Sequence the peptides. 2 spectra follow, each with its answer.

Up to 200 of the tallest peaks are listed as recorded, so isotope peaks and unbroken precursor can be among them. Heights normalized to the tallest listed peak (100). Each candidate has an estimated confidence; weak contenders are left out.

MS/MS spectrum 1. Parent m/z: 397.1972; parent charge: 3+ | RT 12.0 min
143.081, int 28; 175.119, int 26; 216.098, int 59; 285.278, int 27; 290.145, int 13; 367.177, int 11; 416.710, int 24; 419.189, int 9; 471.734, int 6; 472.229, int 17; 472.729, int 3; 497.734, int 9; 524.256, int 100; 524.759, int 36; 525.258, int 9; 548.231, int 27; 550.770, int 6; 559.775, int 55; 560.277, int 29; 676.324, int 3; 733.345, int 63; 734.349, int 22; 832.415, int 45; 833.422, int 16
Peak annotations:
y9^2+: 524.256
y6: 733.345
SQ internal: 216.098
y10^2+: 559.775
y7: 832.415
y9^2+ 13C: 524.759
y10^2+ 13C: 560.277
b2: 143.081
y4: 548.231
y1: 175.119
y7^2+: 416.710
y6 13C: 734.349
y8-NH3^2+: 472.229
y7 13C: 833.422
y2: 290.145
y6^2+: 367.177
y3: 419.189
y9^2+ 13C2: 525.258
y10-H2O^2+: 550.770
y8-H2O^2+: 471.734
y8-NH3^2+ 13C: 472.729
y5: 676.324
Peptide call: AASQVGKEEDR (99%)
Protein match: Suprabasin (SBSN, Q6UWP8)
Residues: 393-403
Peptide ends: one end was not made by the enzyme

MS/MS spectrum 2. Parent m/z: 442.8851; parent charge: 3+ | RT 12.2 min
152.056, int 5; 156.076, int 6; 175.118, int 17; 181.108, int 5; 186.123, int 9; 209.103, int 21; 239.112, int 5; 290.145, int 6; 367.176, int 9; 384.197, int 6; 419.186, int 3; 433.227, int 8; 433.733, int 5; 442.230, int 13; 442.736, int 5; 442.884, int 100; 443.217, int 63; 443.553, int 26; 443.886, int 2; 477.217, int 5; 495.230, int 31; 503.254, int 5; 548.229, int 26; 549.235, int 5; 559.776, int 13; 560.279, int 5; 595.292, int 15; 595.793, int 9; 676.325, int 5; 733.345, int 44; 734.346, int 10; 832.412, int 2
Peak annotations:
p^3+: 442.884
p^3+ 13C: 443.217
y6: 733.345
b5: 495.230
p^3+ 13C2: 443.553
y4: 548.229
b2: 209.103
y1: 175.118
y11^2+: 595.292
y10^2+: 559.776
y6 13C: 734.346
y11^2+ 13C: 595.793
GK internal: 186.123
y2: 290.145
b5-H2O: 477.217
a2: 181.108
b5-H2O^2+: 239.112
y5: 676.325
y10^2+ 13C: 560.279
y4 13C: 549.235
y3: 419.186
y7: 832.412
p^3+ 13C3: 443.886
Peptide call: HAASQVGKEEDR (99%)
Protein match: Suprabasin (SBSN, Q6UWP8)
Residues: 392-403
Peptide ends: one end was not made by the enzyme

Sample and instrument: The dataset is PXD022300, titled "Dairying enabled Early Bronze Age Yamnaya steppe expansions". The sample under study is from Homo sapiens. Conditions of this sample: material: dental calculus (ancient). Peptides were generated by digestion with trypsin. Measured on Q Exactive HF.